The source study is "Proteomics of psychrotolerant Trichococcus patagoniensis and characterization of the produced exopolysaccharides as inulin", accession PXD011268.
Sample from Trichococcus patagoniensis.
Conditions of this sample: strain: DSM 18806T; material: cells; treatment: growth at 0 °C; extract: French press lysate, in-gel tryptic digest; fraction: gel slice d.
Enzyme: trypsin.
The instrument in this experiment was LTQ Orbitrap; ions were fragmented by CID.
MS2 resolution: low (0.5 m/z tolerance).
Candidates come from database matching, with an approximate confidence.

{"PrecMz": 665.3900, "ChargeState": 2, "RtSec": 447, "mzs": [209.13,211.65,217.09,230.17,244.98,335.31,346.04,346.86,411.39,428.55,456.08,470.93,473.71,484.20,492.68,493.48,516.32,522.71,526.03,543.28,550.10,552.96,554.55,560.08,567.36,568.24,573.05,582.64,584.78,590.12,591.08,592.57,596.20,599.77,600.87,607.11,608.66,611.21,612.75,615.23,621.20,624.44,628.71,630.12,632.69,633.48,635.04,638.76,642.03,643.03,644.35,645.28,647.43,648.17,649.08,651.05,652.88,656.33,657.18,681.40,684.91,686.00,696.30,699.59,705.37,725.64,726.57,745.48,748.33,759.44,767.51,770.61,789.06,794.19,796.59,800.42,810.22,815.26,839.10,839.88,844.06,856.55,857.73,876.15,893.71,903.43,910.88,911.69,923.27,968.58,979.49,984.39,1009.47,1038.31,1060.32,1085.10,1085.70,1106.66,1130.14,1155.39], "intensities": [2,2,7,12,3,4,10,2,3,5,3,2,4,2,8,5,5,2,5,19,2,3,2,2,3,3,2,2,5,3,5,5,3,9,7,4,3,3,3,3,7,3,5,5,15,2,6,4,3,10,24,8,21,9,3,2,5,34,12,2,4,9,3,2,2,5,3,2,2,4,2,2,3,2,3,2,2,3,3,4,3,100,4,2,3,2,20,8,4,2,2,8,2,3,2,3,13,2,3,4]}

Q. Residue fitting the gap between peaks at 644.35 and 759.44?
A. The gap is 115.09, which matches aspartate (D), residue mass 115.03.

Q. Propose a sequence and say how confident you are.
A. {"MITKPDKNKVR": "99%"}

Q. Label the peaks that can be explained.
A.
mz,ion
217.09,a2
244.98,b2
346.04,b3
456.08,b4-H2O
516.32,y4
543.28,y9²⁺ or a5
599.77,y10²⁺
644.35,y5
645.28,y5 isotope
656.33,prec-H2O²⁺
686.00,b6
759.44,y6
856.55,y7
857.73,y7 isotope
1085.70,y9

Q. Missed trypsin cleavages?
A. 2, after K7 and K9.

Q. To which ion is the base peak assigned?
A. For m/z 856.55, the assignment is y7: the last 7 residues (PDKNKVR), charge 1+.

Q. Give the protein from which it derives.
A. Large ribosomal subunit protein uL18 (rplR, A0A2T5IP88), residues 1 to 11.